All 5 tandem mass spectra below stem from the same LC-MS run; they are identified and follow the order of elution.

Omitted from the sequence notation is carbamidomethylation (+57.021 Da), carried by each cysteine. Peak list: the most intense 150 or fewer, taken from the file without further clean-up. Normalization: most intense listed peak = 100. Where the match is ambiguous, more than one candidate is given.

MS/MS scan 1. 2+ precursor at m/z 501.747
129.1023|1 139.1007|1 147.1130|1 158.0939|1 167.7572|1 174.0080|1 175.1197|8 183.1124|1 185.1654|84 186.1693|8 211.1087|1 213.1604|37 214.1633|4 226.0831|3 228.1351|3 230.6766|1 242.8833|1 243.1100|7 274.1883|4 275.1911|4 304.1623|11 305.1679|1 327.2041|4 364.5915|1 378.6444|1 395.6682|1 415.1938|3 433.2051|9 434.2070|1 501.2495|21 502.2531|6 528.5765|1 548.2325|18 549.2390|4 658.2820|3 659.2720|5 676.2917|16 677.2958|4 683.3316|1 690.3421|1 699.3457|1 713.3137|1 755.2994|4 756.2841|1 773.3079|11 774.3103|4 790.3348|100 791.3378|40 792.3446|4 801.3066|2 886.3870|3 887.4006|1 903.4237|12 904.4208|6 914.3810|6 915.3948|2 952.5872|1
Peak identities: y1 +R 175.1197, y2 +E 304.1623, y3 +E 433.2051, y4 +D 548.2325, y5 +Q 676.2917, y6 +N 790.3348, y6++ 395.6682, y7 +L 903.4237, b2 +VL 213.1604, b3 +N 327.2041, y1-NH3 158.0939, y3-H2O 415.1938, y5-H2O 658.2820, y6-NH3 773.3079, y7-NH3 886.3870, a2 185.1654, int(LN) 228.1351, int(NQ) 243.1100, a2 isotope 186.1693, b2 isotope 214.1633, y2 isotope 305.1679, y3 isotope 434.2070, y4 isotope 549.2390, y5 isotope 677.2958, y6-NH3 isotope 774.3103, y6 isotope 791.3378, y6 2nd isotope 792.3446, y7 isotope 904.4208
Best candidate: VLNQDEER (prob. 99%)
Theoretical neutral mass: 1001.4778 Da
Explained intensity: 85%
Source protein: Ephrin type-A receptor 1 (EPHA1, P21709)
Location: 485-492
Organism: Homo sapiens
Order not fixed by the main ion series: none

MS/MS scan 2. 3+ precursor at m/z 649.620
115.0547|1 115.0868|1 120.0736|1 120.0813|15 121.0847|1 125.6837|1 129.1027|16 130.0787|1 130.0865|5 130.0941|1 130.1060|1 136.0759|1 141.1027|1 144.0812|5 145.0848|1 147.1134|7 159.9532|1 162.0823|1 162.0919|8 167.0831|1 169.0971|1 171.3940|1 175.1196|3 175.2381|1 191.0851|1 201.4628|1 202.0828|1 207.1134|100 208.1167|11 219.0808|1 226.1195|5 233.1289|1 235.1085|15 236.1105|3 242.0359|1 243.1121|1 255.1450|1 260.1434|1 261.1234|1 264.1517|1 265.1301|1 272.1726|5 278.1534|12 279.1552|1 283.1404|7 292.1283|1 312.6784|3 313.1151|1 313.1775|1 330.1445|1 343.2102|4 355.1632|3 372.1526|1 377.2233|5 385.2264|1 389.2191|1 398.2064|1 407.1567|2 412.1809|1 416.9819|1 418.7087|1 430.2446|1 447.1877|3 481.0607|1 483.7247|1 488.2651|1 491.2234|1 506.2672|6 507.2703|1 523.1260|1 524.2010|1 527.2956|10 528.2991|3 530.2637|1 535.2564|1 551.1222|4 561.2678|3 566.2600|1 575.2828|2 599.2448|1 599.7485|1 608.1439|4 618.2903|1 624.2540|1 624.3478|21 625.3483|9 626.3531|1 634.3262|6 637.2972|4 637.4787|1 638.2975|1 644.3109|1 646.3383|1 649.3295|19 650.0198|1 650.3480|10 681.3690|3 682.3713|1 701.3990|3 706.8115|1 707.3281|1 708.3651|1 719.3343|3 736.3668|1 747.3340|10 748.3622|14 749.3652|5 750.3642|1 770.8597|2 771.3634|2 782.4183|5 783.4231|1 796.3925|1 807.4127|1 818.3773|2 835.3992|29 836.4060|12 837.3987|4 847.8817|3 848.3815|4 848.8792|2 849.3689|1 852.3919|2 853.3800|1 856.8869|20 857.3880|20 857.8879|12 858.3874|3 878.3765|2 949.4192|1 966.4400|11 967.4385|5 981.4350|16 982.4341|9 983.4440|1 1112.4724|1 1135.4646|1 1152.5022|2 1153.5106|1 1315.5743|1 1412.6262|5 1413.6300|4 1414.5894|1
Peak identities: y1 +K 147.1134, y2 +M 278.1534, y3 +V 377.2233, y4 +E 506.2672, y5 +Q 634.3262, y6 +N 748.3622, y7 +S 835.3992, y8 +M 966.4400, y8++ 483.7247, y10 +GE 1152.5022, y11 +Y 1315.5743, y12 +P 1412.6262, y12++ 706.8115, y13++ +K 770.8597, y15++ +GD 856.8869, b2 +SF 235.1085, b3 +G 292.1283, b4 +D 407.1567, b5 +K 535.2564, b8 +PYG 852.3919, b9 +E 981.4350, b9++ 491.2234, b10 +M 1112.4724, y1-H2O 129.1027, y1-NH3 130.0865, y2-H2O 260.1434, y2-NH3 261.1234, y7-NH3 818.3773, y8-NH3 949.4192, y10-NH3 1135.4646, y15-H2O++ 847.8817, y15-NH3++ 848.3815, a2 207.1134, int(MS-CO) 191.0851, int(SN) 202.0828, int(MS) 219.0808, int(SNQ) 330.1445, int(NQE) 372.1526, int(KPY) 389.2191, int(GDKP) 398.2064, int(PYGE) 447.1877, imm. F 120.0813, imm. Y 136.0759, imm. F isotope 121.0847, a2 isotope 208.1167, b2 isotope 236.1105, y2 isotope 279.1552, y4 isotope 507.2703, y6 isotope 749.3652, y6 2nd isotope 750.3642, y13++ isotope 771.3634, y7 isotope 836.4060, y15-NH3++ isotope 848.8792, y15++ isotope 857.3880, y15++ 2nd isotope 857.8879, y15++ 3rd isotope 858.3874, y8 isotope 967.4385, b9 isotope 982.4341, b9 2nd isotope 983.4440, y10 isotope 1153.5106, y12 isotope 1413.6300
Best candidate: SFGDKPYGEMSNQEVMK (prob. 90%)
Theoretical neutral mass: 1945.8550 Da
Explained intensity: 66%
Source protein: Ephrin type-A receptor 1 (EPHA1, P21709)
Location: 821-837
Organism: Homo sapiens
Order not fixed by the main ion series: S1-F2

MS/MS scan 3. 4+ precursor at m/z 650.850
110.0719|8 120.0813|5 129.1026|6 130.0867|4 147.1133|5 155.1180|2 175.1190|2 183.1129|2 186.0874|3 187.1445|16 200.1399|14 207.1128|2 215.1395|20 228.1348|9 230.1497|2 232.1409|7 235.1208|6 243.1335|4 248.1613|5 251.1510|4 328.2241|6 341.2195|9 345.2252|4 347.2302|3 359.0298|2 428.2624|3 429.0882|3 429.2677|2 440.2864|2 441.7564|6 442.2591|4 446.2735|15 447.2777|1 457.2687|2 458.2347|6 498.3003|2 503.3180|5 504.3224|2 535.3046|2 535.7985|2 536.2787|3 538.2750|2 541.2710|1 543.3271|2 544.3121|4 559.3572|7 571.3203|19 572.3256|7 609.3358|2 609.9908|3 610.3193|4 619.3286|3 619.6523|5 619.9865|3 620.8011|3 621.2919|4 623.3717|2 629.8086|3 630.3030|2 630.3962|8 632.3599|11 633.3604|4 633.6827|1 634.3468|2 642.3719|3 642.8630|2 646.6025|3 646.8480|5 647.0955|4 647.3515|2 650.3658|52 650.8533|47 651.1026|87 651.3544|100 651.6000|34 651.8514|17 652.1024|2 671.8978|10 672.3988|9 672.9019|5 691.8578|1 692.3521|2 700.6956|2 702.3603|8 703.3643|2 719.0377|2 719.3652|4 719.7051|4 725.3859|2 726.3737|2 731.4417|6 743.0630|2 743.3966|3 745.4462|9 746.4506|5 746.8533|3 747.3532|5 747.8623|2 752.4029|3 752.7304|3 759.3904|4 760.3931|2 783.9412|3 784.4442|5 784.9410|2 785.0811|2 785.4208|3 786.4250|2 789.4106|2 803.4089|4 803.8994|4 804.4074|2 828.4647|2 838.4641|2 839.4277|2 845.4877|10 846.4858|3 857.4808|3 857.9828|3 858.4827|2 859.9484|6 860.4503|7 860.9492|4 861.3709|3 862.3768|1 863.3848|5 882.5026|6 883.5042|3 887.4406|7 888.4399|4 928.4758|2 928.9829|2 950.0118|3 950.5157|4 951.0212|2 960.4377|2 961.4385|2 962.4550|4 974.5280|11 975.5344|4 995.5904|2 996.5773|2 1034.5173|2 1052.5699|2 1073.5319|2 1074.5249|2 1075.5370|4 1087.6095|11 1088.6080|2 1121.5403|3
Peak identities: y1 +K 147.1133, y2 +T 248.1613, y3 +V 347.2302, y5 +GV 503.3180, y6 +E 632.3599, y7 +L 745.4462, y8 +H 882.5026, y8++ 441.7564, y9 +L 995.5904, y9++ 498.3003, y11++ +HI 623.3717, y12++ +P 671.8978, y14++ +SH 783.9412, y15++ +F 857.4808, y17++ +GQ 950.0118, y17+++ 633.6827, b4 458.2347, b5 +I 571.3203, b6 +M 702.3603, b7 +G 759.3904, b8 +Q 887.4406, b9 +F 1034.5173, b10 +S 1121.5403, b11++ +H 629.8086, b13++ +PH 746.8533, b14++ +I 803.4089, b15++ +L 859.9484, b16++ +H 928.4758, b16+++ 619.3286, b19+++ +LEG 719.0377, b21+++ +VV 785.0811, y1-H2O 129.1026, y1-NH3 130.0867, y2-H2O 230.1497, y4-NH3++ 215.1395, b11-H2O++ 620.8011, b11-NH3++ 621.2919, a5 543.3271, precursor-NH3++++ 646.6025, precursor++++ 650.8533, imm. H 110.0719, imm. F 120.0813, y8++ isotope 442.2591, y5 isotope 504.3224, b5 isotope 572.3256, y6 isotope 633.3604, precursor-NH3++++ isotope 646.8480, precursor-NH3++++ 2nd isotope 647.0955, precursor-NH3++++ 3rd isotope 647.3515, precursor++++ isotope 651.1026, precursor++++ 2nd isotope 651.3544, precursor++++ 3rd isotope 651.6000, y12++ isotope 672.3988, y12++ 2nd isotope 672.9019, b6 isotope 703.3643, y7 isotope 746.4506, b13++ isotope 747.3532, b7 isotope 760.3931, y14++ isotope 784.4442, y14++ 2nd isotope 784.9410, b21+++ isotope 785.4208, y15++ isotope 857.9828, y15++ 2nd isotope 858.4827, b15++ isotope 860.4503, b15++ 2nd isotope 860.9492, y8 isotope 883.5042, b8 isotope 888.4399, b16++ isotope 928.9829, y17++ isotope 950.5157, y17++ 2nd isotope 951.0212
Best candidate: REATIMGQFSHPHILHLEGVVTK (prob. 99%)
Theoretical neutral mass: 2599.3693 Da
Explained intensity: 61%
Source protein: Ephrin type-A receptor 1 (EPHA1, P21709)
Location: 672-694
Organism: Homo sapiens
Order not fixed by the main ion series: R1-T4

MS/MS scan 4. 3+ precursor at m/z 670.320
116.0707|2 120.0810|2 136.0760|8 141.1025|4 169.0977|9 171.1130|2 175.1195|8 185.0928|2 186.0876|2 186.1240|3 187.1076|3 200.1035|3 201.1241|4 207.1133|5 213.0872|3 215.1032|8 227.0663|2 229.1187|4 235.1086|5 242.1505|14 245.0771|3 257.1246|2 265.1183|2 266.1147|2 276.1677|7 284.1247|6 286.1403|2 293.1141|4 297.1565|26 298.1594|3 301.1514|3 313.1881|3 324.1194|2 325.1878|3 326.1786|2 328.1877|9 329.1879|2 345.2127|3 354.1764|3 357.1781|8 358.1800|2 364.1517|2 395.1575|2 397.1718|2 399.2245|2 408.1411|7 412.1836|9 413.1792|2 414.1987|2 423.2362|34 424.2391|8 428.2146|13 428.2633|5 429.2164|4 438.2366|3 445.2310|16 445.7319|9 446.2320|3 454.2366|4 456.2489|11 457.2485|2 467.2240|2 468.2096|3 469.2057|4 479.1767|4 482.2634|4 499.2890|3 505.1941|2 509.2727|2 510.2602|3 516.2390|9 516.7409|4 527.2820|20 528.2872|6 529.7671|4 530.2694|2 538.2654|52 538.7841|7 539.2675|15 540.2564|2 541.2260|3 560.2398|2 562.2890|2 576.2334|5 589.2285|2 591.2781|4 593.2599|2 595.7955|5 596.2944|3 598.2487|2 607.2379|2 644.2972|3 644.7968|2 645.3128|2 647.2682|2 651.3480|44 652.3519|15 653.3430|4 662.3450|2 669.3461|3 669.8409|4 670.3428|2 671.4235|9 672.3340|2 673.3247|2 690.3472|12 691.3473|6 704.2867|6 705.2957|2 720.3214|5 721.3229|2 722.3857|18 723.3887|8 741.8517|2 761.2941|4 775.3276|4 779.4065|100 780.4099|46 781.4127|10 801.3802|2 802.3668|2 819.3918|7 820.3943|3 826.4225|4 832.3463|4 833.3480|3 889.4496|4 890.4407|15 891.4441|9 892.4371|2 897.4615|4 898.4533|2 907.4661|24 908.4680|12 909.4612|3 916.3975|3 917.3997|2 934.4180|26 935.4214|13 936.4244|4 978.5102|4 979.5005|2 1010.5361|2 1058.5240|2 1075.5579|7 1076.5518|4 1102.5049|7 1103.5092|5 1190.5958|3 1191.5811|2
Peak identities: y1 +R 175.1195, y2 +T 276.1677, y3 +F 423.2362, y4 +D 538.2654, y5 +L 651.3480, y5++ 326.1786, y6 +A 722.3857, y7 +G 779.4065, y8 +Q 907.4661, y8++ 454.2366, y9 +A 978.5102, y10 +P 1075.5579, y11++ +D 595.7955, y13++ +YE 741.8517, b2 +VD 215.1032, b3 +L 328.1877, b4 +Q 456.2489, b5 +A 527.2820, b6 +Y 690.3472, b7 +E 819.3918, b8 +D 934.4180, b10 +PA 1102.5049, y8-H2O 889.4496, y8-NH3 890.4407, y8-H2O++ 445.2310, y10-NH3 1058.5240, y10-NH3++ 529.7671, b4-H2O 438.2366, b5-H2O 509.2727, b5-NH3 510.2602, b6-H2O 672.3340, b6-NH3 673.3247, b7-H2O 801.3802, b7-NH3 802.3668, a2 187.1076, a5 499.2890, int(PA-CO) 141.1025, int(PA) 169.0977, int(DP-CO) 185.0928, int(QG) 186.0876, int(QA) 200.1035, int(DL-CO) 201.1241, int(AY-CO) 207.1133, int(DP) 213.0872, int(ED-H2O) 227.0663, int(DL) 229.1187, int(AY) 235.1086, int(LQ) 242.1505, int(ED) 245.0771, int(AQG) 257.1246, int(YE-CO) 265.1183, int(DPA) 284.1247, int(YE) 293.1141, int(PAQ) 297.1565, int(LQA) 313.1881, int(PAQG) 354.1764, int(DLQ) 357.1781, int(AYE) 364.1517, int(YED) 408.1411, int(DPAQ) 412.1836, int(DLQA) 428.2146, int(AYED) 479.1767, int(YEDP) 505.1941, imm. F 120.0810, imm. Y 136.0760, int(PAQ) isotope 298.1594, b3 isotope 329.1879, int(DLQ) isotope 358.1800, y3 isotope 424.2391, int(DLQA) isotope 429.2164, y8-H2O++ isotope 445.7319, y8-H2O++ 2nd isotope 446.2320, b4 isotope 457.2485, b5 isotope 528.2872, y10-NH3++ isotope 530.2694, y4 isotope 539.2675, y11++ isotope 596.2944, y5 isotope 652.3519, b6 isotope 691.3473, y6 isotope 723.3887, y7 isotope 780.4099, y7 2nd isotope 781.4127, b7 isotope 820.3943, y8-NH3 isotope 891.4441, y8 isotope 908.4680, b8 isotope 935.4214, b8 2nd isotope 936.4244, y10 isotope 1076.5518, b10 isotope 1103.5092
Best candidate: VDLQAYEDPAQGALDFTR (prob. 90%)
Theoretical neutral mass: 2007.9538 Da
Explained intensity: 82%
Source protein: Ephrin type-A receptor 1 (EPHA1, P21709)
Location: 600-617
Organism: Homo sapiens
Order not fixed by the main ion series: V1-D2

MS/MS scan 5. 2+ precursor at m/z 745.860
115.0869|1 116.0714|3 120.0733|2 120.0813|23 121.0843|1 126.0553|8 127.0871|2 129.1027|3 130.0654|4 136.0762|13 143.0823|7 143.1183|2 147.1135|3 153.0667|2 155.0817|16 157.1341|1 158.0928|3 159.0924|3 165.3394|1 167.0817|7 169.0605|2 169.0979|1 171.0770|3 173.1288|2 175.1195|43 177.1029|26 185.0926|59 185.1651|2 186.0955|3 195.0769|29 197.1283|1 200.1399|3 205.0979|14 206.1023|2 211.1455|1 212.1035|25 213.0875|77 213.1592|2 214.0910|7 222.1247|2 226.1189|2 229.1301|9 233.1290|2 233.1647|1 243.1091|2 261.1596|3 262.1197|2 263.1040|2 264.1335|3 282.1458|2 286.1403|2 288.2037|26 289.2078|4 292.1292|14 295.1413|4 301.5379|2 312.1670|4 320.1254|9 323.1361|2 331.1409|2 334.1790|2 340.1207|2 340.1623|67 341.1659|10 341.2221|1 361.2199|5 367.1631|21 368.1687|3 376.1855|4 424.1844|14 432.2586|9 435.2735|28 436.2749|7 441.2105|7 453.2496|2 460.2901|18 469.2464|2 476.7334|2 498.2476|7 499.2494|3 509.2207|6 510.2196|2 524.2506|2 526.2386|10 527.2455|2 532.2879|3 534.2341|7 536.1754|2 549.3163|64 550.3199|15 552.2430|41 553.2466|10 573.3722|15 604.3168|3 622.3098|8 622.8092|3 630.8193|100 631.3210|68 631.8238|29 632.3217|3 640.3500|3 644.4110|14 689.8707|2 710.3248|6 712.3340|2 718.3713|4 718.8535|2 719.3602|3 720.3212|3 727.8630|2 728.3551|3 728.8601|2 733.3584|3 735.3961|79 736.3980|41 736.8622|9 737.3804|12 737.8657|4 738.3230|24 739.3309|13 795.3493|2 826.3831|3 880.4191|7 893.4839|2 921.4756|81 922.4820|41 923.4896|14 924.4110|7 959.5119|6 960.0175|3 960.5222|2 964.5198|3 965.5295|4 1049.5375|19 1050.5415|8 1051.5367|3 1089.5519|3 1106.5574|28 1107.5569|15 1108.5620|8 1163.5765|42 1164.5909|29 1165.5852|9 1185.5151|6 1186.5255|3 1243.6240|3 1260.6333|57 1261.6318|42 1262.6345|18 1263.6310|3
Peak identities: y1 +R 175.1195, y2 +L 288.2037, y3 +F 435.2735, y4 +N 549.3163, y5 +W 735.3961, y6 +W 921.4756, y7 +Q 1049.5375, y8 +G 1106.5574, y9 +G 1163.5765, y10 +P 1260.6333, y10++ 630.8193, y1-NH3 158.0928, y4-NH3 532.2879, y5-NH3 718.3713, y10-NH3++ 622.3098, b2-H2O 213.0875, b4-H2O 367.1631, b5-H2O 424.1844, b6-H2O 552.2430, b7-H2O 738.3230, b8-H2O 924.4110, b10-H2O 1185.5151, a1 116.0714, precursor-H2O++ 736.8622, int(PG-CO) 127.0871, int(PG) 155.0817, int(SP-H2O) 167.0817, int(SP) 185.0926, int(PGG) 212.1035, int(FL-CO) 233.1647, int(GGQ) 243.1091, int(FL) 261.1596, int(NF) 262.1197, int(PGGQ) 340.1623, int(PGGQW) 526.2386, imm. F 120.0813, imm. W 159.0924, imm. F isotope 121.0843, int(SP) isotope 186.0955, b2-H2O isotope 214.0910, y2 isotope 289.2078, int(PGGQ) isotope 341.1659, b4-H2O isotope 368.1687, y3 isotope 436.2749, int(PGGQW) isotope 527.2455, y4 isotope 550.3199, b6-H2O isotope 553.2466, y10-NH3++ isotope 622.8092, y10++ isotope 631.3210, y10++ 2nd isotope 631.8238, y10++ 3rd isotope 632.3217, y5 isotope 736.3980, b7-H2O isotope 739.3309, y6 isotope 922.4820, y6 2nd isotope 923.4896, y7 isotope 1050.5415, y7 2nd isotope 1051.5367, y8 isotope 1107.5569, y8 2nd isotope 1108.5620, b10-H2O isotope 1186.5255, y10 isotope 1261.6318, y10 2nd isotope 1262.6345, y10 3rd isotope 1263.6310
Best candidate: [Acetyl]-TSPGGQWWNFLR (prob. 99%)
Theoretical neutral mass: 1489.7102 Da
Explained intensity: 76%
Source protein: Ephrin type-A receptor 1 (EPHA1, P21709)
Location: 661-672
Organism: Homo sapiens
Order not fixed by the main ion series: T1-S2

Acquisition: In terms of species, the sample is from Homo sapiens. Fragmentation was done with HCD.